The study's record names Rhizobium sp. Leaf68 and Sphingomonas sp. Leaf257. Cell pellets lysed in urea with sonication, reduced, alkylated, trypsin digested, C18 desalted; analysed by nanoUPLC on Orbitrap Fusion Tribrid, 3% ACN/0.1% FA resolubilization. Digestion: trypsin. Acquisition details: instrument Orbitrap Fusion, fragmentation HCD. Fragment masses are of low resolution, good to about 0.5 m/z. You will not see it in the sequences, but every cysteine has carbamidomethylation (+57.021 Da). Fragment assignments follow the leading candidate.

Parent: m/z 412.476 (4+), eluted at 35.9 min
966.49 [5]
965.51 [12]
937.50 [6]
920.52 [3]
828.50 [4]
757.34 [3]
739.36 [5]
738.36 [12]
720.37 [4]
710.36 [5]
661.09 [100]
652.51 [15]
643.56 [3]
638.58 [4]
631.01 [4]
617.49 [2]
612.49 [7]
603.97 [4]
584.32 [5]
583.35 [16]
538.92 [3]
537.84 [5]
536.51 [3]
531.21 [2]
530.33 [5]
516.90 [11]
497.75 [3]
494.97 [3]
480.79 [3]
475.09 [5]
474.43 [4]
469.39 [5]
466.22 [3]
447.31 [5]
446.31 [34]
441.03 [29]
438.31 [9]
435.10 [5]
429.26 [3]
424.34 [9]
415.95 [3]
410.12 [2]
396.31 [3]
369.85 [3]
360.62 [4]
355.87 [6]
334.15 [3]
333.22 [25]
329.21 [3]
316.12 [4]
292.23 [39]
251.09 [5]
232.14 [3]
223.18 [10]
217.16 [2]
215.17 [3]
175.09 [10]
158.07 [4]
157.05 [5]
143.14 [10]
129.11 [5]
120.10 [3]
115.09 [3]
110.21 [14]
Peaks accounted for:
175.09: y1
232.14: y2
333.22: y3
446.31: y4
583.35: y5
292.23: y5++
720.37: y6
920.52: y8
612.49: y10++
661.09: y11++
441.03: y11+++
516.90: y14+++
424.34: b5
215.17: y2-NH3
129.11: a2
110.21: immonium H
120.10: immonium F
447.31: y4 isotope
584.32: y5 isotope
Peptide candidates:
- VGGIPFREAHHITGR	firm
PTMs: none; Formula: C73H115N25O19; Theoretical neutral mass: 1645.8801 Da; Share of listed intensity explained: 60%; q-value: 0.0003; Observed mass: 1645.875 Da; Order not fixed by the main ion series: G2-I4, F6-R7, E8-A9